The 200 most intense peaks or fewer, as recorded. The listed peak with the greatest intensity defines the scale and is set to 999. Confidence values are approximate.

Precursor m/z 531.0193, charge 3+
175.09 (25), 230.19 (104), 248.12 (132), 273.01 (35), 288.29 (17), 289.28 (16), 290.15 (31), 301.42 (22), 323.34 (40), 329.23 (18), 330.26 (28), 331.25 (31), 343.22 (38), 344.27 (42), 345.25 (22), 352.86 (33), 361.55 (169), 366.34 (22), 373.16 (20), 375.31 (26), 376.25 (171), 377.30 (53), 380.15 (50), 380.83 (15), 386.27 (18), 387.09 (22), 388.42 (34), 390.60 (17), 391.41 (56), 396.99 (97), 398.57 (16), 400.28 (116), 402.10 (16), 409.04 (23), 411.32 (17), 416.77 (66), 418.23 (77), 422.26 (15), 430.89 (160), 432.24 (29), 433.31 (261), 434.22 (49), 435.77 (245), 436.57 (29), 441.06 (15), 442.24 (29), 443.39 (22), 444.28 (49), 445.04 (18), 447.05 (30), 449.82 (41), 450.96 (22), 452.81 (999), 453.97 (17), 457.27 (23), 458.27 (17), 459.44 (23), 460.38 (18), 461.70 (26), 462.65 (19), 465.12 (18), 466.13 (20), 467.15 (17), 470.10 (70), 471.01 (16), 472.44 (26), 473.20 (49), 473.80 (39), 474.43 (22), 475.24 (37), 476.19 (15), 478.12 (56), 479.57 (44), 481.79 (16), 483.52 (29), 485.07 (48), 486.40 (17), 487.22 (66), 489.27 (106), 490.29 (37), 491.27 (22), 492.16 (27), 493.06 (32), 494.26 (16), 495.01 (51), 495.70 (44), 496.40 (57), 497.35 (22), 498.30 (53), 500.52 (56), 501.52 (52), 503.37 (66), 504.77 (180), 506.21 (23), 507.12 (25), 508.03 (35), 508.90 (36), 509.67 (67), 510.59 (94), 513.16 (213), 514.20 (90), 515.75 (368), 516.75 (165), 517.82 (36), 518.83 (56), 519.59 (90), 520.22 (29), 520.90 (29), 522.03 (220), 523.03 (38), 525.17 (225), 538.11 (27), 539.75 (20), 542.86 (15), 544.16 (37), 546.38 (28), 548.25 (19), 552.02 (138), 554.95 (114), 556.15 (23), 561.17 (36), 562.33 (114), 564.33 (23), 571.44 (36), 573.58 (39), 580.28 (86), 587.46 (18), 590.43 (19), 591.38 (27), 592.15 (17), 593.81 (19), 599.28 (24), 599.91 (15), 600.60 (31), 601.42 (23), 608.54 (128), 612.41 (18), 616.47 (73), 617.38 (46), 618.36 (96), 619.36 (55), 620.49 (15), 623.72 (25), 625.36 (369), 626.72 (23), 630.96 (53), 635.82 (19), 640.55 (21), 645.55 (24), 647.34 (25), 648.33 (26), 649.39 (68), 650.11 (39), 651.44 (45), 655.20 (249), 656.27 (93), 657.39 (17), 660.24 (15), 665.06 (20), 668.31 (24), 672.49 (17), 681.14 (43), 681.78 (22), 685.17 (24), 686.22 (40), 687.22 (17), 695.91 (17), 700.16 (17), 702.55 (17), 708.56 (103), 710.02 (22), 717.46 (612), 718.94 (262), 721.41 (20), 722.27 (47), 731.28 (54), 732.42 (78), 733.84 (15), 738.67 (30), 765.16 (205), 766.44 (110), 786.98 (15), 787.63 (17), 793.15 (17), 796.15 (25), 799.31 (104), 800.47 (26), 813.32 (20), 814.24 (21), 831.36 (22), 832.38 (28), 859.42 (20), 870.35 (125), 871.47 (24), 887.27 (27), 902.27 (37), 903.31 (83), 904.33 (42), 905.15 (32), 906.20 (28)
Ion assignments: 376.25 y1, 489.27 y2, 618.36 y3, 331.25 b1, 430.89 b4²⁺, 552.02 b6²⁺, 608.54 b7²⁺, 525.17 prec-H2O³⁺, 377.30 y1+i, 490.29 y2+i
Proposed sequence: [TMT6plex]-TK[TMT6plex]ATIELK[TMT6plex] (0.90)
Modifications: a TMT 6/10/11-plex tag on the N-terminus, a TMT 6/10/11-plex tag on K2 and a TMT 6/10/11-plex tag on K8 | Bonds covered: 5 of 7 | Protein: SWI/SNF-related matrix-associated actin-dependent regulator of chromatin subfamily A member 4 (SMARCA4, P51532) | Protein positions: 398-405 | Taxon: Homo sapiens | Neutral mass: 1590.036 Da | Order taken from the database: K2-T4

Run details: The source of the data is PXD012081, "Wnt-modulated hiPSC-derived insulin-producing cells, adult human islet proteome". organism=Homo sapiens. Sample conditions: run type: fraction series; material: hiPSC-derived pancreatic endocrine cells and adult pancreatic islets (mixed in TMT pool); extract: basic pH reversed-phase peptide fraction. Protease for the digest: trypsin. Acquired on Orbitrap Fusion with CID. Fragment tolerance: 0.5 m/z.